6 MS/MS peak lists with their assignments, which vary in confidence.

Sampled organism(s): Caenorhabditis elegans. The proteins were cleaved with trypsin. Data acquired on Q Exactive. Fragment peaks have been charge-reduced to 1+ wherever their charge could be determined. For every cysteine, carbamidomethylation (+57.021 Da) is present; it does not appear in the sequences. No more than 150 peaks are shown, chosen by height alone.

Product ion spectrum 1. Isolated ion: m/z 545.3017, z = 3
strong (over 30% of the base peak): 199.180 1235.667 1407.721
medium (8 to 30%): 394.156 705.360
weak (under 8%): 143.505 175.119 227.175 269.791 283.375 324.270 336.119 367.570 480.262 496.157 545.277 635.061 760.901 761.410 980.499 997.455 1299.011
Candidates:
1. IIGDYITDIDALRR 0.90
Modifications: none
Elemental formula: C72H120N20O23
Peak labels: y12 = 1407.721, y10 = 1235.667, a2 = 199.180, b2 = 227.175, y1 = 175.119, y13++ = 760.901, int. GDY = 336.119, y8++ = 480.262

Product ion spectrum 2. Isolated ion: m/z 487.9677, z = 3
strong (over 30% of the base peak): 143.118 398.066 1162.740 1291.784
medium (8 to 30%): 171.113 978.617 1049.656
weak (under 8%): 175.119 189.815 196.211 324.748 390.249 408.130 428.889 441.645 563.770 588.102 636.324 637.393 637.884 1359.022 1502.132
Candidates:
1. AVEIAPRPVAGLLR 0.90
Modifications: none
Elemental formula: C66H116N20O17
Peak labels: y12 = 1291.784, a2 = 143.118, y11 = 1162.740, y9 = 978.617, y10 = 1049.656, b2 = 171.113, y1 = 175.119, y12-NH3++ = 637.884, y12-H2O++ = 637.393

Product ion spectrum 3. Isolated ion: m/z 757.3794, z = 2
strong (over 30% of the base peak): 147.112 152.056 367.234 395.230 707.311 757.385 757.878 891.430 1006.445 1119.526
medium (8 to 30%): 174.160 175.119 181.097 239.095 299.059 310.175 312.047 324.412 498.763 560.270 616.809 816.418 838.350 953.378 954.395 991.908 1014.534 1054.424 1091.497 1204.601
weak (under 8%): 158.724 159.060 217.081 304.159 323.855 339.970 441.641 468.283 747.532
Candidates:
1. [Gln->pyro-Glu]-QGLILDSHDELYK 0.99
Modifications: cyclisation to pyroglutamate on the N-terminus
Elemental formula: C68H104N16O23
Peak labels: a4 = 367.234, y8 = 1006.445, y9 = 1119.526, y7 = 891.430, y1 = 147.112, b4 = 395.230, y9++ = 560.270, y2 = 310.175, y10++ = 616.809, b10 = 1091.497

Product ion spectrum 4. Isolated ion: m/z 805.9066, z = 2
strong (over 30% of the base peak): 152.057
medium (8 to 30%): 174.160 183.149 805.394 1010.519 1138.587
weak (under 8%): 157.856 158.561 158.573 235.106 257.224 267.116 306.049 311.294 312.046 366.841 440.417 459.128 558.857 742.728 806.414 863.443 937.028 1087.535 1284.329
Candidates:
1. DFPIQFSSTVNEVK 0.60
Peak labels: y10 = 1138.587, y9 = 1010.519, y8 = 863.443, a2 = 235.106

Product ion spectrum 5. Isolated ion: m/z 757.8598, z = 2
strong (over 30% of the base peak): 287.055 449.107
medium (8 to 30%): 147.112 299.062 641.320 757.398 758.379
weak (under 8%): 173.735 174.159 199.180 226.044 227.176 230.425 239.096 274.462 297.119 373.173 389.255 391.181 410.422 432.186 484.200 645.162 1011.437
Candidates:
1. [Gln->pyro-Glu]-QLSDGNYIHLEDK 0.90
Modifications: cyclisation to pyroglutamate on the N-terminus
Elemental formula: C66H99N17O24
Peak labels: y5 = 641.320, y1 = 147.112, y3 = 391.181, b9 = 1011.437, b5 = 484.200, y3-H2O = 373.173

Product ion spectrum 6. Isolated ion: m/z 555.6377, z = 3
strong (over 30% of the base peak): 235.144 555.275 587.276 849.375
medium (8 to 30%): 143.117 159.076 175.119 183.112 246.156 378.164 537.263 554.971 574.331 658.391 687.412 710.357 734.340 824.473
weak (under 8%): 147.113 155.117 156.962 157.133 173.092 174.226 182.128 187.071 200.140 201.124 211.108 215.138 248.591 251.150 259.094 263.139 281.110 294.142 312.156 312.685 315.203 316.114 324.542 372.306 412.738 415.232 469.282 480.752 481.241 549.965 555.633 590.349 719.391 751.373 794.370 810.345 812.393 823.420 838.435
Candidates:
1. QVEELEIHLATINR 0.99
Modifications: none
Elemental formula: C72H121N21O24
Peak labels: y6 = 687.412, y5 = 574.331, y1 = 175.119, y7 = 824.473, a2 = 200.140, y7++ = 412.738, y10++ = 590.349, parent-NH3+++ = 549.965, parent+++ = 555.633, b2-NH3 = 211.108, b7-H2O = 823.420, y12++ = 719.391, b8-NH3++ = 481.241, y8++ = 469.282